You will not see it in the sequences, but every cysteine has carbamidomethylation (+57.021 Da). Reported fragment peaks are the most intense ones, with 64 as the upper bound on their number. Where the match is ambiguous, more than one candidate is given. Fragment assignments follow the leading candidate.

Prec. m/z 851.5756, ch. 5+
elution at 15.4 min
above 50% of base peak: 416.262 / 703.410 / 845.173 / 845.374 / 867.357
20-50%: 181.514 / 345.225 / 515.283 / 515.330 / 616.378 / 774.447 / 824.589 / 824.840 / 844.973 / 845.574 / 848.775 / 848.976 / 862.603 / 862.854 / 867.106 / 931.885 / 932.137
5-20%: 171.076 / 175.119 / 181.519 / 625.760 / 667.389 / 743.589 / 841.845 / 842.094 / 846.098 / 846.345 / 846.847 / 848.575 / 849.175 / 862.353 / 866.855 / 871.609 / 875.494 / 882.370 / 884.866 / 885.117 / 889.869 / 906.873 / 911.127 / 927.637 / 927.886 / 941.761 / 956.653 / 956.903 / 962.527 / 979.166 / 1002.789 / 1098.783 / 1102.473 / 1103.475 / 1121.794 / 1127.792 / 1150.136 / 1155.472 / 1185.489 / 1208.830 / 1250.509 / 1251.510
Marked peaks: {"y7": 703.410, "y4": 416.262, "y5": 515.330, "y6": 616.378, "y8": 774.447, "b5": 515.283, "y3": 345.225, "y9": 875.494, "b10 iso1": 1103.475, "y10": 962.527, "b10": 1102.473, "y1": 175.119}
Proposed peptide: KVTADPMDEDMPSPPARHEPM(+15.99)DHDMSDNESTASTVAVAR (30%); KVTADPMDEDM(+15.99)PSPPARHEPMDHDMSDNESTASTVAVAR (30%); KVTADPMDEDMPSPPARHEPMDHDM(+15.99)SDNESTASTVAVAR (25%)
Measured neutral mass: 4252.842 Da

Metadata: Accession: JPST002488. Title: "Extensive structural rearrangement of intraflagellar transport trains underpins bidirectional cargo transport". Species sampled: Chlamydomonas reinhardtii. Recorded for this sample: strain: CC-4422 (dhc1b-3, mt+); genotype: dhc1b-3 temperature-sensitive dynein-2 heavy chain mutant; material: cilia; treatment: 34 °C for 10 hours, in situ DSSO cross-linking; medium: Tris-acetate-phosphate (TAP); extract: DSSO cross-linked peptides, size exclusion chromatography fraction; fraction: SEC B2. Digest: trypsin. The experiment used Orbitrap Eclipse as its mass spectrometer.